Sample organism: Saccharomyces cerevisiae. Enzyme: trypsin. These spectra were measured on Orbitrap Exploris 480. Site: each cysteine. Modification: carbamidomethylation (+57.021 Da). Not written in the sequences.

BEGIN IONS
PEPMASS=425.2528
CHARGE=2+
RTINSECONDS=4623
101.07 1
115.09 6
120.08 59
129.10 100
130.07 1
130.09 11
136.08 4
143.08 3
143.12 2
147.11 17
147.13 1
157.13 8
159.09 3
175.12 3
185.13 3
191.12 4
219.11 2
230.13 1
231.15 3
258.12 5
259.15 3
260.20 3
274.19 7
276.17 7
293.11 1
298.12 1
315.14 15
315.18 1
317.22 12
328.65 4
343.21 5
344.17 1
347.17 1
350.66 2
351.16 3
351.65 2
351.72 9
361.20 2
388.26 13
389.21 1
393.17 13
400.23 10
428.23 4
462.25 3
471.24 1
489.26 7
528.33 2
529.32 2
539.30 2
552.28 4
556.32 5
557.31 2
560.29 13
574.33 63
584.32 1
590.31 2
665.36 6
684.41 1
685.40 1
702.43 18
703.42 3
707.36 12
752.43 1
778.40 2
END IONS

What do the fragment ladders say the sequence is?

In neutral form, the 2+ precursor at m/z 425.2528 has a mass of 848.491 Da.

y ladder as read from the C-terminus, with water plus a proton (19.018) as the base:
y1 147.11: +128.09 = K
y2 260.20: +113.09 = L/I
y3 317.22: +57.02 = G
y4 388.26: +71.04 = A
y5 574.33: +186.07 = W
y6 702.43: +128.10 = K
Subtracting the last y ion from MH+: 147.07 = F

Series: b; read from: N-terminus; start: a proton (1.007):
b2 276.17: +275.16 = possibly F + K
b3 462.25: +186.08 = W
b(n) 590.31: +128.06 = possibly Q, or A + G
End of the b ladder to MH+ - H2O: 241.18 = possibly K + L/I

Matched to FKWAGIK, 848.491 Da calc. The mass differences alone cannot distinguish L from I.

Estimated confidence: firm, 99%
Identified fragments: 120.08 (immonium F), 129.10 (y1-H2O), 130.09 (y1-NH3), 147.11 (y1), 159.09 (immonium W), 230.13 (internal-WA-CO), 258.12 (internal-WA), 259.15 (b2-NH3), 260.20 (y2), 276.17 (b2), 315.14 (internal-WAG), 317.22 (y3), 343.21 (y6-NH3++), 351.72 (y6++), 388.26 (y4), 428.23 (internal-WAGI), 462.25 (b3), 557.31 (y5-NH3), 574.33 (y5), 590.31 (b5), 685.40 (y6-NH3), 702.43 (y6)